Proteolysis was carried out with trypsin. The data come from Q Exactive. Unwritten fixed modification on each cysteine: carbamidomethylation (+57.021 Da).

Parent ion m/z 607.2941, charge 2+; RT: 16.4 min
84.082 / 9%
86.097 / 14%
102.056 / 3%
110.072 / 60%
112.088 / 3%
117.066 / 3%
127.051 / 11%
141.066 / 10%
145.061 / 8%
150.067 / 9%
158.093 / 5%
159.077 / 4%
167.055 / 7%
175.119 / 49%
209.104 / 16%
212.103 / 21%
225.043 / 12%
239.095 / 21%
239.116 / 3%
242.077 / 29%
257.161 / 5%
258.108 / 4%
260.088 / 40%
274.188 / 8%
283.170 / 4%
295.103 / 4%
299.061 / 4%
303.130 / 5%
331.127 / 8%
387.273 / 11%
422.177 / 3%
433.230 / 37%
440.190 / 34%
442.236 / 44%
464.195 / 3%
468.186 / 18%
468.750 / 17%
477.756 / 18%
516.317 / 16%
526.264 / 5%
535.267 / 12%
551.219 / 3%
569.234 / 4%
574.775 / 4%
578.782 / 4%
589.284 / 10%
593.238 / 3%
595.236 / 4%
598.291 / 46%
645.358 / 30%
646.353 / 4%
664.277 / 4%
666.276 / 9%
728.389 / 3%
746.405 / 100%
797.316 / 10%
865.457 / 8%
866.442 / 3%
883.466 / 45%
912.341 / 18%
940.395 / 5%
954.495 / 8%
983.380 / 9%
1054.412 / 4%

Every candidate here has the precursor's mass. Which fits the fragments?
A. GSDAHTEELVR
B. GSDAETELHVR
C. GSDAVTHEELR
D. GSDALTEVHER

Answer: A

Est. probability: 99%
Peak labels:
| m/z | ion |
|---|---|
| 175.119 | y1 |
| 274.188 | y2 |
| 387.273 | y3 |
| 516.317 | y4 |
| 645.358 | y5 |
| 746.405 | y6 |
| 883.466 | y7 |
| 442.236 | y7²⁺ |
| 954.495 | y8 |
| 477.756 | y8²⁺ |
| 535.267 | y9²⁺ |
| 578.782 | y10²⁺ |
| 145.061 | b2 |
| 260.088 | b3 |
| 331.127 | b4 |
| 468.186 | b5 |
| 569.234 | b6 |
| 940.395 | b9 |
| 158.093 | y1-NH3 |
| 257.161 | y2-NH3 |
| 728.389 | y6-H2O |
| 865.457 | y7-H2O |
| 866.442 | y7-NH3 |
| 433.230 | y7-H2O²⁺ |
| 468.750 | y8-H2O²⁺ |
| 526.264 | y9-H2O²⁺ |
| 127.051 | b2-H2O |
| 242.077 | b3-H2O |
| 551.219 | b6-H2O |
| 117.066 | a2 |
| 303.130 | a4 |
| 440.190 | a5 |
| 598.291 | parent-H2O²⁺ |
| 209.104 | int(AH) |
| 239.116 | int(HT) |
| 86.097 | imm L/I |
| 102.056 | imm E |
| 110.072 | imm H |
| 112.088 | imm R-NH3 |